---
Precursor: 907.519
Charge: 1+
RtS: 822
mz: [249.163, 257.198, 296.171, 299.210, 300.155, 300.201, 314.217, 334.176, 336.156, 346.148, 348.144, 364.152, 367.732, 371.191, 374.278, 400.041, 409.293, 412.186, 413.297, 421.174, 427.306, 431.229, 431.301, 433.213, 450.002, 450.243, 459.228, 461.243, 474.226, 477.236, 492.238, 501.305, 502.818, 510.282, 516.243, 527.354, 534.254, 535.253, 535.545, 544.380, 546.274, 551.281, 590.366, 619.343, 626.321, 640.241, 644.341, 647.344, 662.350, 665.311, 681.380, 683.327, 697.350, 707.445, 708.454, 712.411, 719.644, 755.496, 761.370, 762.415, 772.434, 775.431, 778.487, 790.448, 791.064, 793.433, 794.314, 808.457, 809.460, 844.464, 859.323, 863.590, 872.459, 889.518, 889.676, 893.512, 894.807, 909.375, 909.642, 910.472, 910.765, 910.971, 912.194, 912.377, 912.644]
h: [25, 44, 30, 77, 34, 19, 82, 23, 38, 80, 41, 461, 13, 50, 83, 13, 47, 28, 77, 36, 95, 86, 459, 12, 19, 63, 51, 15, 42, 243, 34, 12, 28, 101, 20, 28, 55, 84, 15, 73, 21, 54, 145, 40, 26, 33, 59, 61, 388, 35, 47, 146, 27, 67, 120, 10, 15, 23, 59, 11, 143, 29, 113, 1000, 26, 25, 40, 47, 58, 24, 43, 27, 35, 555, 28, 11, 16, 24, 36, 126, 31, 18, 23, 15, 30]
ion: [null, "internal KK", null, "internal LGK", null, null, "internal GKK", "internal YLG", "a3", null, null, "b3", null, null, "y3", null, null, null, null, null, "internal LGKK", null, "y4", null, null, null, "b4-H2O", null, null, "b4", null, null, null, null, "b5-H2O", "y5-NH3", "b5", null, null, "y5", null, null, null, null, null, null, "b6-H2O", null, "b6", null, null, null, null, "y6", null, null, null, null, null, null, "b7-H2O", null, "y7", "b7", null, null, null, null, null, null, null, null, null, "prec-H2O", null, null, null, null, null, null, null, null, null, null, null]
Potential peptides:
* EAYLGKKV	strong
Elemental formula: C42H70N10O12
Calculated mass: 906.5175 Da
Backbone bonds with an ion: 7 of 7
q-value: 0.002
Taxon: Homo sapiens
Measured neutral mass: 906.512 Da
Residues whose order the peaks leave open: none

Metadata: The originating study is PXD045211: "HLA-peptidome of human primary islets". Species of origin: Homo sapiens. The sample: material: pancreatic islets; clinical group: non-diabetic donor; treatment: none (untreated); extract: HLA class I-bound peptides (W6/32 immunoprecipitation). A protease was not used on the sample before the peptides were measured. Note that the instrument was timsTOF SCP.